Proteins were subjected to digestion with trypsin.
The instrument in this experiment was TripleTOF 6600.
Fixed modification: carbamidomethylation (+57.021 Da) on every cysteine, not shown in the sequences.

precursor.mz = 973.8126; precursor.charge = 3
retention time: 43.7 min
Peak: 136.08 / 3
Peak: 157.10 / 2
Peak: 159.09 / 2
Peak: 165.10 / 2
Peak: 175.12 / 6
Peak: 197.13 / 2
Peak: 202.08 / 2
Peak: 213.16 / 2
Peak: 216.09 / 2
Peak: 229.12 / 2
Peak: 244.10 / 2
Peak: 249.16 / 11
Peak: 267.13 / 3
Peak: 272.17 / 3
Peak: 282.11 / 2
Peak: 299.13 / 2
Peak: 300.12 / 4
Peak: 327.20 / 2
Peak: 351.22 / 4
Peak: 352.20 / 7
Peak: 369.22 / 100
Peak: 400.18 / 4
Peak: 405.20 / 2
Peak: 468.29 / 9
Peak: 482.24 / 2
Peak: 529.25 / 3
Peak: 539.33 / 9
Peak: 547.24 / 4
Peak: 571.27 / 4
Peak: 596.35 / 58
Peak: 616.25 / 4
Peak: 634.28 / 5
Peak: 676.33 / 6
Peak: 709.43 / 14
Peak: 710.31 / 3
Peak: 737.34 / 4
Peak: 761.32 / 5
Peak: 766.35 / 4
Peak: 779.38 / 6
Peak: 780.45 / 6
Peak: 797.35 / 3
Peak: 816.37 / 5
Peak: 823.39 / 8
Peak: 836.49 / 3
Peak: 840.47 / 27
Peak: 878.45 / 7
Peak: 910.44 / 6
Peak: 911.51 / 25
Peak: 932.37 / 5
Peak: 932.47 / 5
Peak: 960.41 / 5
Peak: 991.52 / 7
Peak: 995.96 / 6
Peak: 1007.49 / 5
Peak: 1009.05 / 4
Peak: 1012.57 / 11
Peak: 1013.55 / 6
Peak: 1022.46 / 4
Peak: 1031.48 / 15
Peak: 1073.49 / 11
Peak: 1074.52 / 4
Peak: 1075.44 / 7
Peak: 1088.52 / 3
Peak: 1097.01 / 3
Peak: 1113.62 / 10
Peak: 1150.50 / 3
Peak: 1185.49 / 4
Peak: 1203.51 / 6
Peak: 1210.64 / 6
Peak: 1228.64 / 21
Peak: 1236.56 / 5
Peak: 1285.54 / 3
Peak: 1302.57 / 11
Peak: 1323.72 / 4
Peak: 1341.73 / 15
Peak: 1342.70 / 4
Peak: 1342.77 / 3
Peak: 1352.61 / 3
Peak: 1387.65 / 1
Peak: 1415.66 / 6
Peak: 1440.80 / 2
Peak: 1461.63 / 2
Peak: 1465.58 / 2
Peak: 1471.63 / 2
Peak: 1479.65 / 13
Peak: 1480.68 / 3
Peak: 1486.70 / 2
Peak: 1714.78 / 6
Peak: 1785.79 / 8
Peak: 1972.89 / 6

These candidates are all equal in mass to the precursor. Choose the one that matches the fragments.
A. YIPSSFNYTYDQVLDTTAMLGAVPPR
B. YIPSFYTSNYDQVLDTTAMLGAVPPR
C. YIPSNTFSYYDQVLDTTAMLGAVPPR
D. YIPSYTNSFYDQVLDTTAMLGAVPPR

C
How many b and y ions match? 17 for A, 17 for B, 20 for C and 17 for D.

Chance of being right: 0.99
Annotation:
immonium Y	136.08
y1	175.12
internal VP	197.13
internal SN	202.08
internal VL	213.16
a2	249.16
y2	272.17
internal PSN	299.13
y3-H2O	351.22
y3-NH3	352.20
y3	369.22
internal PSNT	400.18
y4	468.29
y5	539.33
y6	596.35
internal PSNTFS	634.28
b6	676.33
y7	709.43
b7	823.39
y8	840.47
b8	910.44
y9	911.51
y10	1012.57
b9	1073.49
y11	1113.62
y12-H2O	1210.64
y12	1228.64
b10	1236.56
y13-H2O	1323.72
y13	1341.73
y14	1440.80
b12-H2O	1461.63
b12	1479.65